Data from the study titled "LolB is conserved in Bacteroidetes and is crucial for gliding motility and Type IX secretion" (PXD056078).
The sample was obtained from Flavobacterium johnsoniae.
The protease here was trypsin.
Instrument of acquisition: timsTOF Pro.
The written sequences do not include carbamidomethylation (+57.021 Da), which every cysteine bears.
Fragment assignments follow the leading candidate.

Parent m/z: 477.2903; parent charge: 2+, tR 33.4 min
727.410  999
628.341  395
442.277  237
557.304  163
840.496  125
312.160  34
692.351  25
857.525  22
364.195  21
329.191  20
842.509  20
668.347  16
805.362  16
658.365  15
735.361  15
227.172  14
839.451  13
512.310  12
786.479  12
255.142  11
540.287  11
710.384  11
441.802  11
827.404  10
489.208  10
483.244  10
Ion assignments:
| m/z | ion |
|---|---|
| 727.410 | y7 |
| 628.341 | y6 |
| 442.277 | y4 |
| 557.304 | y5 |
| 840.496 | y8 |
| 329.191 | y3 |
| 227.172 | b2 |
| 512.310 | b5 |
| 255.142 | y2-NH3 |
| 710.384 | y7-NH3 |
Candidate sequences:
* LIVADIGPR, 0.99
PTMs: none | Monoisotopic mass: 952.5706 Da | Precursor mass error: -4.7 ppm | Bond coverage: 6 of 8 | Source protein: Pimeloyl-ACP methyl ester carboxylesterase (SAMN05444388_101213, A0A1M5G1D8) | Precursor neutral mass: 952.566 Da